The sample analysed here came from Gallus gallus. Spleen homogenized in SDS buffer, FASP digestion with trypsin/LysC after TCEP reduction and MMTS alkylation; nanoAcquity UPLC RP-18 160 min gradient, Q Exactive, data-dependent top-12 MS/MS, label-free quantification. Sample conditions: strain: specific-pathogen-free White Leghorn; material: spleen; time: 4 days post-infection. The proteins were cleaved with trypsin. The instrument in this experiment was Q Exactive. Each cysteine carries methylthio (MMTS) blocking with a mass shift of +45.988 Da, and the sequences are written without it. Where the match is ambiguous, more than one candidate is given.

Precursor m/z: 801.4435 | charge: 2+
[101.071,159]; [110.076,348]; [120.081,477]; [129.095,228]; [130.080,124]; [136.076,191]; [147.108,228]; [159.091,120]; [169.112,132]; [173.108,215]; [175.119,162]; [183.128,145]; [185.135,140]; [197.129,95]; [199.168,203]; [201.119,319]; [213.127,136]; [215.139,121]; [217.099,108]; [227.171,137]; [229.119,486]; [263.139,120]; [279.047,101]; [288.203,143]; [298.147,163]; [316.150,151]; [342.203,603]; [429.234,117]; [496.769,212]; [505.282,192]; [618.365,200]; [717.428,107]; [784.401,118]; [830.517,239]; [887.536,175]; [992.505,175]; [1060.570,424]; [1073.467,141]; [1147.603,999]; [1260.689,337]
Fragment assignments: b(2) 229.12, internal LSN[Deamidated] 316.15, b(3) 342.20, internal DILS 429.23, y(4) 505.28, y(5) 618.37, y(6) 717.43, y(7) 830.52, y(9) 1060.57, y(10) 1147.60, y(11) 1260.69
Leading candidate: LDILSN[Deamidated]DLVINMLK
Probability: 0.95
Other possibilities: none
Mods: deamidation on N6
Elemental formula: C71H124N16O23S
Theoretical neutral mass: 1600.8746 Da
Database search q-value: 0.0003
From protein: Fructose-1,6-bisphosphatase 1 (FBP1, A0A8V0Y0D1)
Precursor neutral mass: 1600.872 Da